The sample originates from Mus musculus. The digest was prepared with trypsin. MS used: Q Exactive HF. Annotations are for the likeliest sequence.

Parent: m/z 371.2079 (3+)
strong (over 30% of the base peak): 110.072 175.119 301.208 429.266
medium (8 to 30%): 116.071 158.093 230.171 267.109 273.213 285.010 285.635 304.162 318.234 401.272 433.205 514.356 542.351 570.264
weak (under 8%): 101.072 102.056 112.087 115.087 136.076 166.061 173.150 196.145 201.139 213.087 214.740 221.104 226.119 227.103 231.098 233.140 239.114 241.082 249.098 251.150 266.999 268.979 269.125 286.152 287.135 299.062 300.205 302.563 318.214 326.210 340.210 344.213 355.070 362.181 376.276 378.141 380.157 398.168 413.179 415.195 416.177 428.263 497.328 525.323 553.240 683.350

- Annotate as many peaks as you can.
  101.072 = imm. Q, 102.056 = imm. E, 110.072 = imm. H, 112.087 = imm. R-NH3, 158.093 = y1-NH3, 175.119 = y1, 230.171 = intact tag, 239.114 = int HE-CO, 249.098 = int HE-H2O, 251.150 = int LH, 267.109 = int HE, 273.213 = a1, 285.635 = y4^2, 286.152 = y2-H2O, 287.135 = y2-NH3, 301.208 = b1, 304.162 = y2, 340.210 = b4^2, 401.272 = a2, 415.195 = y3-H2O, 416.177 = y3-NH3, 429.266 = b2, 433.205 = y3, 514.356 = a3, 525.323 = b3-NH3, 542.351 = b3, 553.240 = y4-NH3, 570.264 = y4, 683.350 = y5

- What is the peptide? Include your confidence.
  (tmt)-AQLHEER, firm, 99%

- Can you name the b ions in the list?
  b1, b2, b3 and b4.